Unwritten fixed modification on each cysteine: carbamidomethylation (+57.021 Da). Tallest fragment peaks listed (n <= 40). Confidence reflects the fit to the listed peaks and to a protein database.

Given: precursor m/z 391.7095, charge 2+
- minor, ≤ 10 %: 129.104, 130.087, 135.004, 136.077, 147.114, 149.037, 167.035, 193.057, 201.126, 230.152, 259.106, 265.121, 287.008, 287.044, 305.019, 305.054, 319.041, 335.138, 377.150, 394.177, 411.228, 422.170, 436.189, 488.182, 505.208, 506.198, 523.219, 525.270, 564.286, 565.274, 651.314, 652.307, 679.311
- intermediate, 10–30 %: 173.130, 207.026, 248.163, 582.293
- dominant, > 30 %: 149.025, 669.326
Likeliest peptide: ISGNYTK [almost certain, 99%]
Elemental formula: C34H55N9O12 | Calculated mass: 781.3970 Da | Mass error: +9.5 ppm | Intensity explained: 65% | Bonds covered: 6 of 6 | Stretches of unproven order: none
Ions assigned: 147.114 y1, 248.163 y2, 411.228 y3, 525.270 y4, 582.293 y5, 669.326 y6, 201.126 b2, 129.104 y1-H2O, 130.087 y1-NH3, 564.286 y5-H2O, 651.314 y6-H2O, 173.130 a2, 230.152 a3, 259.106 internal-SGN, 265.121 internal-YT, 335.138 internal-GNY, 422.170 internal-SGNY, 436.189 internal-GNYT, 136.077 imm(Y)

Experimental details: Sample source (organism): Homo sapiens. The spectra were recorded with HCD fragmentation.